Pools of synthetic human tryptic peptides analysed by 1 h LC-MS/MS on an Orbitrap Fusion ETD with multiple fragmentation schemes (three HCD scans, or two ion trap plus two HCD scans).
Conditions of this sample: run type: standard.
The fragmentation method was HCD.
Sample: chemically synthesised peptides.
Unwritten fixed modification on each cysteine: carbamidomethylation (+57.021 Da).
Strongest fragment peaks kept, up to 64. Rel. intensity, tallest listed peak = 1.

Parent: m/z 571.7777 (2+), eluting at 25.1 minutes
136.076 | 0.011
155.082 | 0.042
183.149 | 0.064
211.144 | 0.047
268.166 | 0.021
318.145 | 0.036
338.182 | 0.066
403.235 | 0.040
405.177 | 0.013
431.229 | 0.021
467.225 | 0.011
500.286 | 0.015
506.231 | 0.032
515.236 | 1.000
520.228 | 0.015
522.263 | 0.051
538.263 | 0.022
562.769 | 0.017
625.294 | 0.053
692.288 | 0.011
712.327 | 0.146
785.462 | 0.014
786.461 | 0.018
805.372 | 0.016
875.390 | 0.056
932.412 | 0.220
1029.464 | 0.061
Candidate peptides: {"LPGYSSAEYR": "almost certain, 99%"}
Modified residues: none; Calculated monoisotopic mass: 1141.5404 Da; Precursor mass error: +0.4 ppm; Order taken from the database: Y9-R10
Fragment annotation: 136.08 -> Y immonium | 155.08 -> int PG | 183.15 -> a2 | 211.14 -> b2 | 268.17 -> b3 | 318.15 -> int PGY | 338.18 -> y2 | 403.24 -> a4 | 405.18 -> int PGYS | 431.23 -> b4 | 467.23 -> y3 | 506.23 -> y9-H2O^2 | 515.24 -> y9^2 | 538.26 -> y4 | 562.77 -> parent-H2O^2 | 625.29 -> y5 | 712.33 -> y6 | 805.37 -> b8 | 875.39 -> y7 | 932.41 -> y8 | 1029.46 -> y9